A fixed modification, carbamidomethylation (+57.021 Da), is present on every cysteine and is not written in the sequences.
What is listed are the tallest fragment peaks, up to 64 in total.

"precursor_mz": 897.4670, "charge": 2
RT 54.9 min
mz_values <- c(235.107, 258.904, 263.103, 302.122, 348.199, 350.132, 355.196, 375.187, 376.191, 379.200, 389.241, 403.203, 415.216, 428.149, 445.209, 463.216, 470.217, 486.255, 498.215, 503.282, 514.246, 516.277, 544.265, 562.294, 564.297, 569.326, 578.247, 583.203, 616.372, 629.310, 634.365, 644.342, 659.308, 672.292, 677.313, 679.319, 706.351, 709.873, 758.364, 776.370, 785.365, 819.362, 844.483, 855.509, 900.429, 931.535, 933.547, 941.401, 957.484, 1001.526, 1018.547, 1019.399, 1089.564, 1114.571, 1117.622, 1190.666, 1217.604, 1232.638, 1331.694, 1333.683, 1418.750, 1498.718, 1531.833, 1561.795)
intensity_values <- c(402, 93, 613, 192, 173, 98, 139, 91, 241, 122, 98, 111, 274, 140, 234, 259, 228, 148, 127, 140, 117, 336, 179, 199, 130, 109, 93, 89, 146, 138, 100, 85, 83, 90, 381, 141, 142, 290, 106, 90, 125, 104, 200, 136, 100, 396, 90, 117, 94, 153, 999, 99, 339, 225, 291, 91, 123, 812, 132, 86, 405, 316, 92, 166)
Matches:
#1 DFISVDVSSDILNLEK, probability 0.99
Explained intensity: 51%; Bond coverage: 10 of 15; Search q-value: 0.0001; Source protein: DUF4252 domain-containing protein (SAMN05444388_10378, A0A1M5KH81); Protein positions: 37-52; Species: Flavobacterium johnsoniae; Measured neutral mass: 1792.919 Da; Order taken from the database: D1-F2, D10-I11, L14-K16
Marked peaks: y9 at 1018.547; y11 at 1232.638; b2 at 263.103; y13 at 1418.750; a2 at 235.107; b6 at 677.313; y10 at 1117.622; y13^2 at 709.873; b4 at 463.216; b3 at 376.191; b4-18 at 445.209; y7 at 844.483; b5 at 562.294; y9-17 at 1001.526; y4-17 at 486.255; y5 at 616.372; y4 at 503.282; y12 at 1331.694; b7-18 at 758.364; y3 at 389.241; y14 at 1531.833; b7 at 776.370; b6-18 at 659.308

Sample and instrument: Source organism: Flavobacterium johnsoniae. Digested with trypsin. Which instrument? timsTOF Pro.